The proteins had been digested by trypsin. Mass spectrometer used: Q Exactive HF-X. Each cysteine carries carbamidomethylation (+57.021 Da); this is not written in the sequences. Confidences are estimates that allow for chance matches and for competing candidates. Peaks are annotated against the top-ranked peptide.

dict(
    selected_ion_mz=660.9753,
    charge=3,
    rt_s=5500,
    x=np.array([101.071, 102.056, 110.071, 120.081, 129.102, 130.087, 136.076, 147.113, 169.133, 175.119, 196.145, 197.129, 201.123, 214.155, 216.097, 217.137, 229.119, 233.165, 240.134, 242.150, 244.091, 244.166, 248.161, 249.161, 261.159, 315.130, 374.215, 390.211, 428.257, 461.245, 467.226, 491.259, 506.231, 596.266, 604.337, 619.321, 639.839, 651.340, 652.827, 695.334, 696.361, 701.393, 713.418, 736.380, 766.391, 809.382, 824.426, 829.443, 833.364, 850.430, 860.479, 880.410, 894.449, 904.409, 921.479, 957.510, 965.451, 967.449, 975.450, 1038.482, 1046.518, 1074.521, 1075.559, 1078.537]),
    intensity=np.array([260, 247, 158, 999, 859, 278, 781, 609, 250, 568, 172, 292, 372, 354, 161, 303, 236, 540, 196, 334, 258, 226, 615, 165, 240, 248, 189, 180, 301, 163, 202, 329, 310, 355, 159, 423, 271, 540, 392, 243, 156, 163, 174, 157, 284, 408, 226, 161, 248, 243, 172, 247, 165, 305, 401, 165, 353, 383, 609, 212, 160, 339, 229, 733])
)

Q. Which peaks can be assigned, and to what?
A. 102.056 E immonium, 136.076 Y immonium, 175.119 y1, 467.226 y3, 596.266 y4, 695.334 y5, 809.382 y6, 880.410 y7, 967.449 y8, 1038.482 y9

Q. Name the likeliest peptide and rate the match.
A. NNNLNMELASANVEYER, 0.99